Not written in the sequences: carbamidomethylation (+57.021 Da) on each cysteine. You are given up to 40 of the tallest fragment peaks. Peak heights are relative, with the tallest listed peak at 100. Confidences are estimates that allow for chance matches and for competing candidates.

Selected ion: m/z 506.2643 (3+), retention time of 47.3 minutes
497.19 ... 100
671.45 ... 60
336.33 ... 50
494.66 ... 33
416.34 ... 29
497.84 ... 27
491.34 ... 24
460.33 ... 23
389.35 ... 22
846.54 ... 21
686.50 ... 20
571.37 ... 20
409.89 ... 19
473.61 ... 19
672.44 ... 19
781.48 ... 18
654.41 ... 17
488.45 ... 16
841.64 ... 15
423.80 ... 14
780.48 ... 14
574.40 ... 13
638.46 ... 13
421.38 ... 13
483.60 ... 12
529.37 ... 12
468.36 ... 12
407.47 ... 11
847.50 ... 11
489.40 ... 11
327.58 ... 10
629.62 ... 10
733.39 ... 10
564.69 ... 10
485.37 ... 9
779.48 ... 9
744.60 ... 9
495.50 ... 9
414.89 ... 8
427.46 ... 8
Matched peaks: 389.35 y(3)+ | 460.33 y(4)+ | 574.40 y(5)+ | 671.45 y(6)+ | 336.33 y(6)++ | 416.34 y(7)++ | 638.46 y(11)++ | 571.37 b(5)+ | 686.50 b(6)+ | 846.54 b(7)+ | 423.80 b(7)++ | 529.37 b(9)++ | 414.89 b(7)-H2O++ | 672.44 y(6)+ isotope | 847.50 b(7)+ isotope
Best match: IKDTIDCPNATIR (very strong)
Mods: only the fixed ones
Elemental formula: C63H109N19O22S
Precursor error: -0.3 ppm
Bonds covered: 7 of 12
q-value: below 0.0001
Protein: Aromatic amino acid beta-eliminating lyase (NWMN_1228, A0A0H3K8H1)
Taxon: Staphylococcus aureus
Measured neutral mass: 1515.771 Da
Residues whose order the peaks leave open: I1-K2, D3-I5, T11-R13

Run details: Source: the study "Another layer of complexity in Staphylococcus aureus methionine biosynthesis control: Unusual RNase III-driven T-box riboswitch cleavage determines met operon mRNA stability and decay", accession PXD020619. Material from Staphylococcus aureus subsp. aureus str. Newman was analysed. The proteins had been digested by trypsin. The method of fragmentation was CID. Fragment masses are of low resolution, good to about 0.5 m/z.